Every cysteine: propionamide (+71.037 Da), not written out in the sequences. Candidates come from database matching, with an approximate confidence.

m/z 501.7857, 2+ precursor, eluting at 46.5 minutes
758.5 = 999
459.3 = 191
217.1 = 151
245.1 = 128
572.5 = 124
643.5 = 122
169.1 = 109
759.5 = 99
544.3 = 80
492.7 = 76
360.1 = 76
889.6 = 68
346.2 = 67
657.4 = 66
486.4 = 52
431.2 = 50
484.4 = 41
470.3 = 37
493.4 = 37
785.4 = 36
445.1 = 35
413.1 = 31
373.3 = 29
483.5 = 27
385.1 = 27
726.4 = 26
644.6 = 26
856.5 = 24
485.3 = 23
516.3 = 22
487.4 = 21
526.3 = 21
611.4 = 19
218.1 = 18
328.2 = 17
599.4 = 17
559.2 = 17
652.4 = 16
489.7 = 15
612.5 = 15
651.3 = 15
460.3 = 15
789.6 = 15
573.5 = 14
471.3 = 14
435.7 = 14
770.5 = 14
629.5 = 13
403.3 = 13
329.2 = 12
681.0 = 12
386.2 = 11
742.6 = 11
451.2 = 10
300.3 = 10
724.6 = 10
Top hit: LMDALLQAK, probability 99%
Elemental formula: C44H79N11O13S | Monoisotopic mass: 1001.5580 Da | Precursor mass error: -1.1 ppm | Backbone bonds with an ion: 8 of 8 | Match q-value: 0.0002 | Neutral mass: 1001.557 Da
Labelled peaks:
758.5 = 999 y7
459.3 = 191 y4
217.1 = 151 a2
245.1 = 128 b2
572.5 = 124 y5
643.5 = 122 y6
169.1 = 109 ?
759.5 = 99 y7 M+1
544.3 = 80 b5
492.7 = 76 ?
360.1 = 76 b3
889.6 = 68 y8
346.2 = 67 y3
657.4 = 66 b6
486.4 = 52 ?
431.2 = 50 b4
484.4 = 41 ?
470.3 = 37 ?
493.4 = 37 ?
785.4 = 36 b7
445.1 = 35 ?
413.1 = 31 b4-H2O
373.3 = 29 ?
483.5 = 27 ?
385.1 = 27 ?
726.4 = 26 ?
644.6 = 26 y6 M+1
856.5 = 24 b8
485.3 = 23 ?
516.3 = 22 a5
487.4 = 21 ?
526.3 = 21 b5-H2O
611.4 = 19 ?
218.1 = 18 ?
328.2 = 17 ?
599.4 = 17 ?
559.2 = 17 ?
652.4 = 16 ?
489.7 = 15 ?
612.5 = 15 ?
651.3 = 15 ?
460.3 = 15 y4 M+1
789.6 = 15 ?
573.5 = 14 y5 M+1
471.3 = 14 ?
435.7 = 14 ?
770.5 = 14 ?
629.5 = 13 ?
403.3 = 13 ?
329.2 = 12 ?
681.0 = 12 ?
386.2 = 11 ?
742.6 = 11 ?
451.2 = 10 ?
300.3 = 10 ?
724.6 = 10 ?

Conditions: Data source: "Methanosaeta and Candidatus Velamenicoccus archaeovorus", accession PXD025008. Sample details: run type: fraction series; organism: Methanosaeta and Candidatus Velamenicoccus archaeovorus (enrichment culture); material: cells; medium: methanogenic medium with limonene as carbon source; extract: 10 000 S pellet (10kS cells); fraction: gel slice 04. Digestion of the proteins employed trypsin. The mass spectrometer used was LTQ Orbitrap Velos, with CID as the fragmentation method. The fragment scans are low resolution (about ±0.5 m/z).